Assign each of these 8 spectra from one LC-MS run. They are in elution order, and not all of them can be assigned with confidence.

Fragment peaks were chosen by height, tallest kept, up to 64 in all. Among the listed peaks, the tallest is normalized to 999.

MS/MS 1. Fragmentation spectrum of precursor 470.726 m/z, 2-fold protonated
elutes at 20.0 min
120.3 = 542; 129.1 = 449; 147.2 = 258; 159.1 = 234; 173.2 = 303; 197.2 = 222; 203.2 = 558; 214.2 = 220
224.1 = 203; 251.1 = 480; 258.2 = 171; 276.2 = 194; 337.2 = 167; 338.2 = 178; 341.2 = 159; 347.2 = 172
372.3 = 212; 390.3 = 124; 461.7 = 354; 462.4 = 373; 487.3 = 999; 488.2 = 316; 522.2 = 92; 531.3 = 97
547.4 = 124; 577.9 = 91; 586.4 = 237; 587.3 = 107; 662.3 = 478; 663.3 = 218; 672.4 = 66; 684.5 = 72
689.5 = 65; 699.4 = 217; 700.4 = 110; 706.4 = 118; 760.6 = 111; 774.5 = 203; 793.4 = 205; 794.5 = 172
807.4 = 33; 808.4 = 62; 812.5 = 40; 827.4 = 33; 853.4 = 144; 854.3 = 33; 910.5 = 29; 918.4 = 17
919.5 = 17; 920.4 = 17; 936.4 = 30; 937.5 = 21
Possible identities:
1. FMDTVAEK: 0.90
Elemental formula: C41H65N9O14S; Calculated mass: 939.4372 Da; Explained intensity: 31%
What each peak is: {"y1 +K": 147.2, "y2 +E": 276.2, "y3 +A": 347.2, "y5 +TV": 547.4, "y6 +D": 662.3, "y7 +M": 793.4, "y1-H2O": 129.1, "y2-H2O": 258.2, "a2": 251.1, "precursor-H2O++": 461.7, "y6 13C": 663.3}

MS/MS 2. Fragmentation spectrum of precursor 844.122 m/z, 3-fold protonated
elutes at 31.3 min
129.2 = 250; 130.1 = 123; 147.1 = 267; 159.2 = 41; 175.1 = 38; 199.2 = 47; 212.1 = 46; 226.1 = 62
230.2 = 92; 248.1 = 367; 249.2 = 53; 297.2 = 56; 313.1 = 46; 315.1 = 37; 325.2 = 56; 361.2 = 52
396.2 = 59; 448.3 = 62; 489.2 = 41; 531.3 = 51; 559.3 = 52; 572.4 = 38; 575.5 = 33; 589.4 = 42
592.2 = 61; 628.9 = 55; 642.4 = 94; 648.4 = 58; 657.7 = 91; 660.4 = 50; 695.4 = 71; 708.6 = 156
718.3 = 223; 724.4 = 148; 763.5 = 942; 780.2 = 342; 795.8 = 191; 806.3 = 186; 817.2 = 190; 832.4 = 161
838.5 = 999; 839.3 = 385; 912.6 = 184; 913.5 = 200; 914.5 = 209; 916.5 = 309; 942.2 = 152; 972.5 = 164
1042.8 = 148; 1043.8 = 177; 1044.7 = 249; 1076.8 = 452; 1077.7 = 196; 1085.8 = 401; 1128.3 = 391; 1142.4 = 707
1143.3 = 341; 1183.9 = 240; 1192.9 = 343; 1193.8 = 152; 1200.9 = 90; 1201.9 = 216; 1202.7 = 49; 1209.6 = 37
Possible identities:
1. KDTVQREDSLSRPQLESLSITK: 0.90
Elemental formula: C106H184N32O39; Calculated mass: 2529.3398 Da; Explained intensity: 57%
What each peak is: {"y1 +K": 147.1, "y2 +T": 248.1, "y3 +I": 361.2, "y4 +S": 448.3, "y6 +SL": 648.4, "y14++": 780.2, "y18++": 1043.8, "y20+++ +TV": 763.5, "y21++ +D": 1201.9, "b5": 572.4, "b8 +RED": 972.5, "b12++": 708.6, "b16++": 942.2, "b17+++ +S": 657.7, "b19++ +LS": 1085.8, "b19+++": 724.4, "b20++ +I": 1142.4, "b21++ +T": 1192.9, "y1-H2O": 129.2, "y2-H2O": 230.2, "b2-H2O": 226.1, "b19-H2O++": 1076.8, "b21-H2O++": 1183.9, "precursor-H2O+++": 838.5}

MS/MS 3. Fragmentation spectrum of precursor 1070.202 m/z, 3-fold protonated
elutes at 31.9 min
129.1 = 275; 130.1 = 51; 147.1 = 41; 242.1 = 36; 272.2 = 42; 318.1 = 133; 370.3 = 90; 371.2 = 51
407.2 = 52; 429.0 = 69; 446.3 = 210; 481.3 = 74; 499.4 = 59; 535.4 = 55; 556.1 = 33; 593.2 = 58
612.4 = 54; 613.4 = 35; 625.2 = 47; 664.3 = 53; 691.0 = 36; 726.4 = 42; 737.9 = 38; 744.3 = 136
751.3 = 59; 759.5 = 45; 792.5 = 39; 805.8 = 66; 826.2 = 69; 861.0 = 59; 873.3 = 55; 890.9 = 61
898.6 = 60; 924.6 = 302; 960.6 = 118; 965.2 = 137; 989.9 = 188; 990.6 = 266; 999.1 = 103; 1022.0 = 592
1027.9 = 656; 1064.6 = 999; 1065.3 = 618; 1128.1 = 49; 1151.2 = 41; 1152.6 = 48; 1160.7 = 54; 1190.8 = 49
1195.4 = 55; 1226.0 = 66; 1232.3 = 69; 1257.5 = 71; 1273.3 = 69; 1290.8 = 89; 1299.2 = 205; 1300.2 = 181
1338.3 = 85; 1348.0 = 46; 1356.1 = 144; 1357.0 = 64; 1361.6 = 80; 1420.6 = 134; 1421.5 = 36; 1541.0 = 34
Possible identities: unassigned

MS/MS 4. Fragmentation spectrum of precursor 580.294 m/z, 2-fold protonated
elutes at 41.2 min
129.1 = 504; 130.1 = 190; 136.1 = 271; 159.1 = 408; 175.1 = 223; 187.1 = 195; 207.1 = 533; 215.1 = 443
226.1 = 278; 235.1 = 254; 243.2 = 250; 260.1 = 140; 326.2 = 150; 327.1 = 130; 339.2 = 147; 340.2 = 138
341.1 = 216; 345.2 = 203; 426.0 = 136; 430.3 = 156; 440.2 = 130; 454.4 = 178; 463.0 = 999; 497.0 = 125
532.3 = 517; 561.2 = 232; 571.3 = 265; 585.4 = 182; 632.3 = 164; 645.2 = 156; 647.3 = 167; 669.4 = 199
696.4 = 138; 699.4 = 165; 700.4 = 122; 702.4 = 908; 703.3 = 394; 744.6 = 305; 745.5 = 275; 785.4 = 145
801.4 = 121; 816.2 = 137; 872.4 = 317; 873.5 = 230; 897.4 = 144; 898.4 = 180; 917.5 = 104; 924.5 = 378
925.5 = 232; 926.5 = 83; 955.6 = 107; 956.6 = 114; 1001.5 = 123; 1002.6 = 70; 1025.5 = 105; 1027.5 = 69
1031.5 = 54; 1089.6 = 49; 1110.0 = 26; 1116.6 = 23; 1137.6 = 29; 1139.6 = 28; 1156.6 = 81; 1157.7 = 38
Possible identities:
1. SAEGIGLPMER: 0.95
Elemental formula: C48H82N14O17S; Calculated mass: 1158.5703 Da; Explained intensity: 28%
What each peak is: {"y1 +R": 175.1, "y4 +PME": 532.3, "y6 +GL": 702.4, "y8 +GI": 872.4, "y9 +E": 1001.5, "b2 +SA": 159.1, "b4 +EG": 345.2, "b5-H2O": 440.2, "a3": 260.1, "a5": 430.3, "precursor-H2O++": 571.3, "y6 13C": 703.3, "y9 13C": 1002.6}

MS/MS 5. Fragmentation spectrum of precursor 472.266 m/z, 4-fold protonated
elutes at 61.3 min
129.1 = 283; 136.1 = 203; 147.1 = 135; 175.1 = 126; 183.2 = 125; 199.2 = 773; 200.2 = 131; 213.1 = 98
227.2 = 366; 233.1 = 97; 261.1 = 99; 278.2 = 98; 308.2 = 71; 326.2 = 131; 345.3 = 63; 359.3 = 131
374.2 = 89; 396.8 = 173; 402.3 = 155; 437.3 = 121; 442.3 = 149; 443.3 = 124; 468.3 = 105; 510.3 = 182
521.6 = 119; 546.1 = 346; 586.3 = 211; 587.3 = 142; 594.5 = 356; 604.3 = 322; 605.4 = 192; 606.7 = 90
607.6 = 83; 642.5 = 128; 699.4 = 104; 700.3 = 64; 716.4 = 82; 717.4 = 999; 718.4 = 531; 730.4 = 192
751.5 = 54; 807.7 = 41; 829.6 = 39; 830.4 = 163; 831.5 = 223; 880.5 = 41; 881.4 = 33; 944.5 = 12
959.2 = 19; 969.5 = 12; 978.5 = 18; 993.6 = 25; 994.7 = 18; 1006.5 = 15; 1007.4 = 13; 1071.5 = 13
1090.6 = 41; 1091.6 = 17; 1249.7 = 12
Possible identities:
1. DPIPYLPPLEKLPHEK: 0.99
Elemental formula: C90H140N20O24; Calculated mass: 1885.0349 Da; Explained intensity: 28%
What each peak is: {"y1 +K": 147.1, "y4 +PHE": 510.3, "y6 +KL": 751.5, "y7 +E": 880.5, "y8 +L": 993.6, "y9 +P": 1090.6, "y9++": 546.1, "y10++ +P": 594.5, "y10+++": 396.8, "b2 +DP": 213.1, "b3 +I": 326.2, "b5 +PY": 586.3, "b6 +L": 699.4, "b9 +PPL": 1006.5, "y1-H2O": 129.1, "b3-H2O": 308.2, "Imm-Y": 136.1, "y8 13C": 994.7, "y9 13C": 1091.6}

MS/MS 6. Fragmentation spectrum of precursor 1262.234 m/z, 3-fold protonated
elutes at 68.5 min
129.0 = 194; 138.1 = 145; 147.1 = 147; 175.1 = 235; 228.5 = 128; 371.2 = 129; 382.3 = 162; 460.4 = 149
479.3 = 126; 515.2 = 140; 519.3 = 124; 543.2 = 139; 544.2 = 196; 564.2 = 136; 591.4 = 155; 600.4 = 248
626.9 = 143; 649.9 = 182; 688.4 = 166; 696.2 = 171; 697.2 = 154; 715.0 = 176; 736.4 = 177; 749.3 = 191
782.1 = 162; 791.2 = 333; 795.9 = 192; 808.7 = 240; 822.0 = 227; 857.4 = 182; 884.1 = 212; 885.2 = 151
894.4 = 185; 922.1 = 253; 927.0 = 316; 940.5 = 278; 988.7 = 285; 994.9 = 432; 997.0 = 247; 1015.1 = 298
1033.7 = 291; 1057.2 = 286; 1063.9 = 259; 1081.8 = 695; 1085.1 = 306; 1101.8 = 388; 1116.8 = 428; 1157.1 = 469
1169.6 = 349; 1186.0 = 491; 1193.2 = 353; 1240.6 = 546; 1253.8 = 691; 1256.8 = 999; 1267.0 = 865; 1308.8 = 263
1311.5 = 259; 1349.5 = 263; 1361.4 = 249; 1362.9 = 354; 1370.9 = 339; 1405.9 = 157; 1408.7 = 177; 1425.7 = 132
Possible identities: unknown

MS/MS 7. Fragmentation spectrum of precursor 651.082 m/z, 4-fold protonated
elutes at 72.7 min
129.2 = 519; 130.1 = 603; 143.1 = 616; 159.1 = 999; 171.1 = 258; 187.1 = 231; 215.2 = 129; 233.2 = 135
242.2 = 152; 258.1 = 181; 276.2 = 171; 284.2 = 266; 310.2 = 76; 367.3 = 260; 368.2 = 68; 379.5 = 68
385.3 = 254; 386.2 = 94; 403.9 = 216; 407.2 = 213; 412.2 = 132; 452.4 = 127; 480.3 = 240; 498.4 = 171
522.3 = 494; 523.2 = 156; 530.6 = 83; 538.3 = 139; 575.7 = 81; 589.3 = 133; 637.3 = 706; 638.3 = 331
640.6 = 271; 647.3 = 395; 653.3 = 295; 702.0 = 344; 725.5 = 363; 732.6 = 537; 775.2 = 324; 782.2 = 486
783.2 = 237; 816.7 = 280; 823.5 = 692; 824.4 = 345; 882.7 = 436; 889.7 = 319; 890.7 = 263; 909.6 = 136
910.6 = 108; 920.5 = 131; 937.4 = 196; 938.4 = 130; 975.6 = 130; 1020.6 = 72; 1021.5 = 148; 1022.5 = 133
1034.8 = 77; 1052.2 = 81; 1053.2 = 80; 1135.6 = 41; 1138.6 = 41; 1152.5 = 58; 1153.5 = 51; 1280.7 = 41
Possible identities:
1. AARAELLLAEEPGFLVGEDGEDTAK: 0.55
What each peak is: {"y12": 1280.7, "y15++ +EPG": 782.2, "y17++ +AE": 882.7, "y20++ +LLL": 1052.2, "y22++ +AE": 1152.5, "b2 +AA": 143.1, "b7": 725.5, "b9 +LA": 909.6, "y1-H2O": 129.2, "b10-NH3": 1021.5}

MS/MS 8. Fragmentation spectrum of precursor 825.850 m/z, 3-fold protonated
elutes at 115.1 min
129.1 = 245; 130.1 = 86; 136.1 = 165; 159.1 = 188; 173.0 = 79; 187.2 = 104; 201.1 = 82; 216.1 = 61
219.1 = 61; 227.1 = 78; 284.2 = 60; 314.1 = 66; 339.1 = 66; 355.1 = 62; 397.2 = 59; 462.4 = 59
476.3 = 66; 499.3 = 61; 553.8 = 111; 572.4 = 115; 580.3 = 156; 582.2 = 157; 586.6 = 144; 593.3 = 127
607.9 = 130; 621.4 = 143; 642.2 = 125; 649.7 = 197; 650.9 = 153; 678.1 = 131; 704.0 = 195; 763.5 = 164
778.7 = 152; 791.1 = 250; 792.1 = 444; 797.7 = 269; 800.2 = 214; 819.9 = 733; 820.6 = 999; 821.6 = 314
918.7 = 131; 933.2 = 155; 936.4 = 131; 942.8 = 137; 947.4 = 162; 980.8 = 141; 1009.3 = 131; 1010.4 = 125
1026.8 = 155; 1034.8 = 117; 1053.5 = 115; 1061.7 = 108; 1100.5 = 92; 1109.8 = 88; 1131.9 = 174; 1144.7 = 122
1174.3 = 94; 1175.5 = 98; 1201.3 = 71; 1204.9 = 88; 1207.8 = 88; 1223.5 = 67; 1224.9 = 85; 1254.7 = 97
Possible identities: no reliable match

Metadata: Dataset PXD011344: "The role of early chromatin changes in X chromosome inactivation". Sample: Mus musculus. Experimental condition: strain: TX1072 female embryonic stem cell line or derived clone; material: embryonic stem cell nuclear extract; extract: anti-FLAG immunoprecipitation, on-bead digest. Proteolytic enzyme: trypsin. Instrument and fragmentation method: Orbitrap Fusion, HCD. Low-resolution MS/MS; allow 0.5 m/z on fragment masses.